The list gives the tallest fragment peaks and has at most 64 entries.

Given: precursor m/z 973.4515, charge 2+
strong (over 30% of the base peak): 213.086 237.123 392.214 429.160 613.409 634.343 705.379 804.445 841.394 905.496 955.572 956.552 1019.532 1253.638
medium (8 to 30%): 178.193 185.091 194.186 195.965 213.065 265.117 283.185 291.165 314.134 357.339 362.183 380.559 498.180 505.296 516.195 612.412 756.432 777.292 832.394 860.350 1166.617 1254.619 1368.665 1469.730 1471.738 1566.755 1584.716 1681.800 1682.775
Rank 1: TYPDTDSFNTVAEITGSK
Match probability: 0.99
Modified residues: none; Monoisotopic mass: 1944.8953 Da; Precursor error: -3.5 ppm; Cleavages seen: 14 of 17; Protein: Carboxypeptidase Q (CPQ, Q9Y646); Position in protein: 262-279; Protein's organism: Homo sapiens; Observed mass: 1944.888 Da
Identified fragments:
y3 291.165
y4 392.214
y5 505.296
y6 634.343
y7 705.379
y8 804.445
y9 905.496
y10 1019.532
y11 1166.617
y12 1253.638
y13 1368.665
y14 1469.730
y15 1584.716
y16 1681.800
y16 2+ 841.394
b2 265.117
y15-H2O 1566.755
y16-H2O 2+ 832.394
a2 237.123
internal-PD-CO 185.091
internal-PD 213.086
internal-PDT 314.134
internal-PDTD 429.160
internal-PDTDS 516.195

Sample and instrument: Sample from Homo sapiens. The sample: material: retinal pigment epithelium, organelle-enriched fraction; clinical group: no AMD (Minnesota Grading System stage 1). enzyme=trypsin. The experiment used Orbitrap Fusion Lumos as its mass spectrometer.